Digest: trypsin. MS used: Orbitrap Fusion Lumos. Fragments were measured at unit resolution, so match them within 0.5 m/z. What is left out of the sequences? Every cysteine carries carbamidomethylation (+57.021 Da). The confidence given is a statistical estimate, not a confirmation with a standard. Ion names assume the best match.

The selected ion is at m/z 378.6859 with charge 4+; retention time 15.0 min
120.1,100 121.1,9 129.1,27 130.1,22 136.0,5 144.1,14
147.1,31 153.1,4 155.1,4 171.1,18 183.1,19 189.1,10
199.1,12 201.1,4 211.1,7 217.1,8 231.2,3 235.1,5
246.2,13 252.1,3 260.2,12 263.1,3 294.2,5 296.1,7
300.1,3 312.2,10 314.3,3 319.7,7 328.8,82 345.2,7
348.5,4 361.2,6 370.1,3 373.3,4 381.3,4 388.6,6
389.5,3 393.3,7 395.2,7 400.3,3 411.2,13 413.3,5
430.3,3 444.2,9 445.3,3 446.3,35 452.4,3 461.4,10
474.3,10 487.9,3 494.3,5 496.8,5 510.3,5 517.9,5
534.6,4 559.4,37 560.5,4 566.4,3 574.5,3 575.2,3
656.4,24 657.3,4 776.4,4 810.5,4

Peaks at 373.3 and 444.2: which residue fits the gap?
The two peaks differ by 70.9; this matches alanine (A), residue mass 71.0.

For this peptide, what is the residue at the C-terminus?
K, lysine.

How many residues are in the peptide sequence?
Residue count: 13.

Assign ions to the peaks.
120.1: imm(F), 129.1: y1-H2O, 147.1: y1, 235.1: a2, 260.2: y2, 263.1: b2, 373.3: y3, 444.2: y4, 445.3: y4 13C, 474.3: y8²⁺, 517.9: y9²⁺, 559.4: y5, 560.5: y5 13C, 810.5: y7

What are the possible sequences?
FDTNSHNHDALLK
How sure: 99%
Close rivals: none in contention